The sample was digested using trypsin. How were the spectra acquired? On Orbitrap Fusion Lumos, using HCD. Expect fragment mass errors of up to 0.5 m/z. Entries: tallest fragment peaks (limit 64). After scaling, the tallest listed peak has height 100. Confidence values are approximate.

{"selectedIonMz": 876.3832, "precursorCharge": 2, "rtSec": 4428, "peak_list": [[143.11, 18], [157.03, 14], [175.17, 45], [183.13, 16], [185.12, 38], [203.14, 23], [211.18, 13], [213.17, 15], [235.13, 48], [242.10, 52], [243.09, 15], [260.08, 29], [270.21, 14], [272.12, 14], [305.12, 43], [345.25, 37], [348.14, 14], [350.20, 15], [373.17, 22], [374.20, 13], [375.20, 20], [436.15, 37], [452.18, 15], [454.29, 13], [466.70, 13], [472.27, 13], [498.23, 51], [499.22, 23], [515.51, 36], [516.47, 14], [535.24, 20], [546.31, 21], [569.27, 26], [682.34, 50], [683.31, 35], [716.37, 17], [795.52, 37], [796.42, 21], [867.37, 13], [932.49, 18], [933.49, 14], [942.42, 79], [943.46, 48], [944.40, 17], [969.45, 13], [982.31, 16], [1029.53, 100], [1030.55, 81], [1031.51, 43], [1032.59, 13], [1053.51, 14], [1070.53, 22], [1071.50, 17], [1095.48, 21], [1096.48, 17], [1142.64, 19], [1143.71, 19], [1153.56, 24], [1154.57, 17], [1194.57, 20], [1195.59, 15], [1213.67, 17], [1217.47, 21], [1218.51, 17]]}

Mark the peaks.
{"175.17": "y(1) +R", "546.31": "y(6)", "716.37": "y(8) +GL", "942.42": "y(10) +PE", "1070.53": "y(11) +Q", "1217.47": "y(12) +M(+15.99)", "305.12": "b(2) +(+42.01)-MM", "436.15": "b(3) +M", "535.24": "b(4) +V", "682.34": "b(5) +M(+15.99)", "157.03": "y(1)-H2O", "1053.51": "y(11)-NH3", "867.37": "precursor-H2O++", "943.46": "y(10) M+1", "1071.50": "y(11) M+1", "1218.51": "y(12) M+1"}

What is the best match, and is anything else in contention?
(+42.01)-MMMVM(+15.99)QPEGLGAGEGR (confidence 0.99)